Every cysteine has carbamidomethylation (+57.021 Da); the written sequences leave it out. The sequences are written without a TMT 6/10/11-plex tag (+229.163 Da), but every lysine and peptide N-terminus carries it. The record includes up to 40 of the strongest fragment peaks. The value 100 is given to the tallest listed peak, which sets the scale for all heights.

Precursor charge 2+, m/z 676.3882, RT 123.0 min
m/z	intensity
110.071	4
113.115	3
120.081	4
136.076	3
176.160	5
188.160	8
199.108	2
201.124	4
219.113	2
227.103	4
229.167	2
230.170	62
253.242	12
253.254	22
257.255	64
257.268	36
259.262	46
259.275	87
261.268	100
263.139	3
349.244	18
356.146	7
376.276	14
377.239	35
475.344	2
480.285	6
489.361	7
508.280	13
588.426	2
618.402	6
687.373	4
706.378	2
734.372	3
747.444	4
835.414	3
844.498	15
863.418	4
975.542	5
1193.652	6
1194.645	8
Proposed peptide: FMPEELK, confident, 99%
Elemental formula: C57[13C]8H104N10[15N]2O16S
Precursor error: -0.3 ppm
Explained intensity: 32%
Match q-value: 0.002
Protein: Uncharacterized protein (MGAL_10B083541, A0A8B6H0J3)
Peak annotations:
230.170: intact tag
377.239: b1
349.244: a1
844.498: y5
376.276: y1
508.280: b2
356.146: internal-PEE
489.361: y2
618.402: y3
480.285: a2
975.542: y6
747.444: y4
863.418: b5
120.081: imm(F)
734.372: b4
706.378: a4

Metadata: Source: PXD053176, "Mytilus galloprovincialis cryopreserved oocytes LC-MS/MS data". The sample was sourced from Mytilus galloprovincialis. Proteins were cut into peptides with trypsin. For these measurements the instrument was LTQ Orbitrap Elite.